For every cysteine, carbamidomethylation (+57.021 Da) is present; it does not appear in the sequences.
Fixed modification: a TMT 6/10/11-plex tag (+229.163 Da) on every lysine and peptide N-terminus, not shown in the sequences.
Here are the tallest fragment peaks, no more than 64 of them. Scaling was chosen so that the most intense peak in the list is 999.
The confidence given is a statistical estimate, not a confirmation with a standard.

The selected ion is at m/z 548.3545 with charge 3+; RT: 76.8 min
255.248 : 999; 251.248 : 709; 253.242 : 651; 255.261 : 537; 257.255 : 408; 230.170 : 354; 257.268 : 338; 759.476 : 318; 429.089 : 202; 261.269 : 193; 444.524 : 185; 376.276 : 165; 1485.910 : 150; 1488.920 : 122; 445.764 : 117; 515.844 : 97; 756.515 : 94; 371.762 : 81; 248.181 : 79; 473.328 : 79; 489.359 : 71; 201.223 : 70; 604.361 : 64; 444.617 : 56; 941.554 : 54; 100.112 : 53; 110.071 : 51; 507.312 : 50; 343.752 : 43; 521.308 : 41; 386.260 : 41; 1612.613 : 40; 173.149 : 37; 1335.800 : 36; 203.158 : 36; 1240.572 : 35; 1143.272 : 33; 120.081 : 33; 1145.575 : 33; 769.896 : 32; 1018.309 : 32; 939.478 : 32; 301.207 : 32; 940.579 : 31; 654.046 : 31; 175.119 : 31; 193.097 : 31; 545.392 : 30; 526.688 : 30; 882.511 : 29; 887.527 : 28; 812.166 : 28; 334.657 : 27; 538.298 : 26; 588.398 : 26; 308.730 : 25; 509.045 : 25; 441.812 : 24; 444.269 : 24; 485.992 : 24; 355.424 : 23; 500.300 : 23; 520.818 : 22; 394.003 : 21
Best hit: GKDQPGLLK - 90%
Modifications: only the fixed ones; Elemental formula: C66[13C]12H134N15[15N]3O19; Bond coverage: 6 of 8; From protein: Formimidoyltransferase-cyclodeaminase (A0A3Q2GP33); Residues: 209-217; Organism: Cyprinodon variegatus; Precursor neutral mass: 1642.042 Da
Annotated peaks:
255.248 : 999 ?; 251.248 : 709 ?; 253.242 : 651 ?; 255.261 : 537 ?; 257.255 : 408 ?; 230.170 : 354 tag ion; 257.268 : 338 ?; 759.476 : 318 b3; 429.089 : 202 ?; 261.269 : 193 ?; 444.524 : 185 ?; 376.276 : 165 y1; 1485.910 : 150 ?; 1488.920 : 122 ?; 445.764 : 117 ?; 515.844 : 97 ?; 756.515 : 94 y5; 371.762 : 81 ?; 248.181 : 79 ?; 473.328 : 79 ?; 489.359 : 71 y2; 201.223 : 70 ?; 604.361 : 64 ?; 444.617 : 56 ?; 941.554 : 54 ?; 100.112 : 53 ?; 110.071 : 51 ?; 507.312 : 50 ?; 343.752 : 43 ?; 521.308 : 41 b6^2; 386.260 : 41 ?; 1612.613 : 40 ?; 173.149 : 37 ?; 1335.800 : 36 ?; 203.158 : 36 ?; 1240.572 : 35 ?; 1143.272 : 33 ?; 120.081 : 33 ?; 1145.575 : 33 ?; 769.896 : 32 ?; 1018.309 : 32 ?; 939.478 : 32 ?; 301.207 : 32 ?; 940.579 : 31 ?; 654.046 : 31 ?; 175.119 : 31 ?; 193.097 : 31 ?; 545.392 : 30 ?; 526.688 : 30 ?; 882.511 : 29 ?; 887.527 : 28 b4; 812.166 : 28 ?; 334.657 : 27 ?; 538.298 : 26 ?; 588.398 : 26 ?; 308.730 : 25 ?; 509.045 : 25 ?; 441.812 : 24 ?; 444.269 : 24 b4^2; 485.992 : 24 ?; 355.424 : 23 ?; 500.300 : 23 y7^2; 520.818 : 22 ?; 394.003 : 21 ?

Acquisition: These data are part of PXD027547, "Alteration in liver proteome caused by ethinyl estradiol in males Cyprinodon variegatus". Sample from Cyprinodon variegatus. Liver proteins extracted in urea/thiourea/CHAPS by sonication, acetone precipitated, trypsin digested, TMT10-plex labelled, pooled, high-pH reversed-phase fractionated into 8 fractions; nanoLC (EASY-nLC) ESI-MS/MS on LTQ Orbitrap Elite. The sample: run type: fraction series; material: liver; sex: male; TMT mix: 5 ethinyl estradiol 100 ng/L pools and 5 solvent control (DMSO) pools; time: 7 days exposure. For digestion, trypsin was used. What were the spectra measured on? LTQ Orbitrap Elite.